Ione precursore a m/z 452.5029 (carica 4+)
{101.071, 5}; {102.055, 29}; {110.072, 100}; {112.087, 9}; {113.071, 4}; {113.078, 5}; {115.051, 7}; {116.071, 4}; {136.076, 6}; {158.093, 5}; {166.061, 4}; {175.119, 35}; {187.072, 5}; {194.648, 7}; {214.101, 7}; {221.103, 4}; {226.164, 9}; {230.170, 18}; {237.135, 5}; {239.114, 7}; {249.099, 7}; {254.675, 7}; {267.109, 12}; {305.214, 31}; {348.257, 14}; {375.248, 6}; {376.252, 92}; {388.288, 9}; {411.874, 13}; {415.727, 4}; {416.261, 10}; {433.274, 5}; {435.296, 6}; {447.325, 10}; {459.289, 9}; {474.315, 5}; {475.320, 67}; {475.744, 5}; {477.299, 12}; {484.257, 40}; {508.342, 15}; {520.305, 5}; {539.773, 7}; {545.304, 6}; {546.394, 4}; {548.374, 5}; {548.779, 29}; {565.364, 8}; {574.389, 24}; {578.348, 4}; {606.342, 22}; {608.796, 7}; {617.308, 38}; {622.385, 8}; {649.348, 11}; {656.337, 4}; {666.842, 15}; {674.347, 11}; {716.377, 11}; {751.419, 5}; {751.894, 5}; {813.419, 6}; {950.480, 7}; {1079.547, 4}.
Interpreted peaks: 175.119 y1, 416.261 y3, 545.304 y4, 674.347 y5, 415.727 y6^2, 484.257 y7^2, 548.779 y8^2, 617.308 y9^2, 411.874 y9^3, 666.842 y10^2, 716.377 y11^2, 376.252 b1, 475.320 b2, 574.389 b3, 158.093 y1-NH3, 656.337 y5-H2O, 813.419 y6-NH3, 950.480 y7-NH3, 475.744 y7-NH3^2, 539.773 y8-H2O^2, 608.796 y9-NH3^2, 348.257 a1, 447.325 a2, 546.394 a3, 237.135 internal VH, 239.114 internal HE-CO, 249.099 internal HE-H2O, 267.109 internal HE, 101.071 Imm-Q, 102.055 Imm-E, 110.072 Imm-H, 112.087 Imm-R-NH3, 305.214 tag ion
Match: [TMTpro]-AVVHEHREELQR - 99%
Mods: a TMTpro tag on the N-terminus
Elemental formula: C71[13C]7H128N24[15N]2O23
Error: +0.2 ppm
Share of listed intensity explained: 74%
Bond coverage: 10 of 11
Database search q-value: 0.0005
Neutral mass: 1805.982 Da
Order not shown by the fragments: L10-Q11

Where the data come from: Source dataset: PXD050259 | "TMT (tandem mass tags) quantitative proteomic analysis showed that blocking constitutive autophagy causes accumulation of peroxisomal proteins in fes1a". Sample from Arabidopsis thaliana. The sample: material: seedlings; medium: MS solid medium. The digest was prepared with trypsin. Note that the data were acquired on Q Exactive HF with HCD fragmentation.